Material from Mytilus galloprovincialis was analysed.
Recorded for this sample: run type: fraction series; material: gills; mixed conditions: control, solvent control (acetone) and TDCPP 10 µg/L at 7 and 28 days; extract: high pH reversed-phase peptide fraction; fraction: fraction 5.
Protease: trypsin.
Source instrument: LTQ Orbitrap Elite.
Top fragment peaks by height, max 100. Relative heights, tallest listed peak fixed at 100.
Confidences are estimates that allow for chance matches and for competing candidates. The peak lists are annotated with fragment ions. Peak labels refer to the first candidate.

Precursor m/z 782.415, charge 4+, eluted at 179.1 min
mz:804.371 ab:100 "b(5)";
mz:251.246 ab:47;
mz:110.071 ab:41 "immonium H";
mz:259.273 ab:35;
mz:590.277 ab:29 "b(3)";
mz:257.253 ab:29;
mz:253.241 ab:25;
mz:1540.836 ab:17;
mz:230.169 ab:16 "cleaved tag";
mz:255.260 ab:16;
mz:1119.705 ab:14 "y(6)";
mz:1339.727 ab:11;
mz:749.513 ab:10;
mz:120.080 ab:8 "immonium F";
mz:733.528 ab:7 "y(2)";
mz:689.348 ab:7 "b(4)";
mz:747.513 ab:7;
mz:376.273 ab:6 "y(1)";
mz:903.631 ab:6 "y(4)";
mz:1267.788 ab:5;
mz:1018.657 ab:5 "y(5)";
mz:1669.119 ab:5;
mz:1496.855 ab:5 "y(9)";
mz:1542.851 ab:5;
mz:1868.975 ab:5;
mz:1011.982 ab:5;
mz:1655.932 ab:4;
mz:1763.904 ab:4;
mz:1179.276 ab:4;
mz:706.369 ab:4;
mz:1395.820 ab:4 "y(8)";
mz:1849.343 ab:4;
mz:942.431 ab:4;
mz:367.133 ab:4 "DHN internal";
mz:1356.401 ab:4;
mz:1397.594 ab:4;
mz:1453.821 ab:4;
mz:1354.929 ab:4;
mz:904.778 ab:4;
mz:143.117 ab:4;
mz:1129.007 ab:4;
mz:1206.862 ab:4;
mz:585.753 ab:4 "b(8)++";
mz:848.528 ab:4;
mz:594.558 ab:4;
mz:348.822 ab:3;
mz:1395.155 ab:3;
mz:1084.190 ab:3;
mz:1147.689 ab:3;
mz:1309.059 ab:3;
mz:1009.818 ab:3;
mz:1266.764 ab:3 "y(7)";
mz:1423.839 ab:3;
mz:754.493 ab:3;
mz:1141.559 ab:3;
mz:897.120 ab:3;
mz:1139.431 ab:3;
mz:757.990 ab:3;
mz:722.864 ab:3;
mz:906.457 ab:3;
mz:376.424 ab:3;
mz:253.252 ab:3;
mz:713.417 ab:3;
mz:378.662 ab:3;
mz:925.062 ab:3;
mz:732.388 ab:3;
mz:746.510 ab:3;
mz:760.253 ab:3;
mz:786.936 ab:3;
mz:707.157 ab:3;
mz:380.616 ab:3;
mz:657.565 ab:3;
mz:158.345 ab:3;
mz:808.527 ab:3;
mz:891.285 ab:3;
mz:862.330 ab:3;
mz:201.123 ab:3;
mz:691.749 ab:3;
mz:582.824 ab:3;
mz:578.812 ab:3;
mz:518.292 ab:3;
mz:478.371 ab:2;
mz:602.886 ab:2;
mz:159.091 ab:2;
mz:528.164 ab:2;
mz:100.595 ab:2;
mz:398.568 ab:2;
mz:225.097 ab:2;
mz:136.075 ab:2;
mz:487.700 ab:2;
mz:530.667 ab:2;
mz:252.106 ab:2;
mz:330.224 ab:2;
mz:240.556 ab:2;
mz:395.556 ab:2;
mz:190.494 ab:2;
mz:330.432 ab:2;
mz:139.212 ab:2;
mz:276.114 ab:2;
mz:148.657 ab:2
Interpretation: [TMT6plex]-NMDVDHNDFLSLTEFTDGLK[TMT6plex]K[TMT6plex]
Confidence in the match: high
Monoisotopic mass: 3125.6312 Da; Protein match: EF-hand domain-containing protein (MGAL_10B024409, A0A8B6CN84); Position in protein: 29-49; Organism: Mytilus galloprovincialis